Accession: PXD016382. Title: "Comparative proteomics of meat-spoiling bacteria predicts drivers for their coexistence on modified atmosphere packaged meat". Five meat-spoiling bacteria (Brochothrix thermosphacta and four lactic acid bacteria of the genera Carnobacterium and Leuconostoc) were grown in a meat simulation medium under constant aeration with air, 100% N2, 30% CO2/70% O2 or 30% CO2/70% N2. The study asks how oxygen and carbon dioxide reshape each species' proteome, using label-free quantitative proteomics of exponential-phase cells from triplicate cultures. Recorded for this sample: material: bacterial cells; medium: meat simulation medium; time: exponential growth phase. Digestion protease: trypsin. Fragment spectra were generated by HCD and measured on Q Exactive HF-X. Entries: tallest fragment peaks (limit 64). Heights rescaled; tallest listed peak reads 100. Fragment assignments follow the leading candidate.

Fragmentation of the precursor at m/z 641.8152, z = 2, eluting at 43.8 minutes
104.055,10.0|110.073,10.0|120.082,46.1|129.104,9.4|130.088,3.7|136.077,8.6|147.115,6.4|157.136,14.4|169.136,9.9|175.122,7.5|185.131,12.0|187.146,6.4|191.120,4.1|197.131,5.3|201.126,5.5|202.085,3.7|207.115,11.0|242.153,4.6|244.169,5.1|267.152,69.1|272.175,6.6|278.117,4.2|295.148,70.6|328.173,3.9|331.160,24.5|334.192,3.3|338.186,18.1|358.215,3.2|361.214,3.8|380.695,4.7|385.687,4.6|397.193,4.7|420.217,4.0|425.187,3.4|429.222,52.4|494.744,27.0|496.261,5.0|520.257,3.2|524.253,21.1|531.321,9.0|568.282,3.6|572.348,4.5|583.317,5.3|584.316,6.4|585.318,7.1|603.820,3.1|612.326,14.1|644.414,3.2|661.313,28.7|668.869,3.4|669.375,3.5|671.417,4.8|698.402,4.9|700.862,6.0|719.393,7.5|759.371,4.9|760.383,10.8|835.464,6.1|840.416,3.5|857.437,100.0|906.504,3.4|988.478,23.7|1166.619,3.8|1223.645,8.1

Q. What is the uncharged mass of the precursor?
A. (m/z − 1.00728) × 2 = 1281.616 Da.

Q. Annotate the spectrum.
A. 175.12 (y1), 338.19 (y2), 524.25 (y4), 661.31 (y5), 331.16 (y5²⁺), 760.38 (y6), 380.70 (y6²⁺), 857.44 (y7), 429.22 (y7²⁺), 988.48 (y8), 494.74 (y8²⁺), 568.28 (y9²⁺), 295.15 (b2), 759.37 (b6), 840.42 (y7-NH3), 420.22 (y7-H2O²⁺), 267.15 (a2), 169.14 (int. PV-CO), 197.13 (int. PV), 328.17 (int. MPV), 334.19 (int. PVH), 520.26 (int. PVHGE), 104.06 (immonium M), 110.07 (immonium H), 120.08 (immonium F), 136.08 (immonium Y)

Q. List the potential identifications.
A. FFMPVHGEYR, probability 99%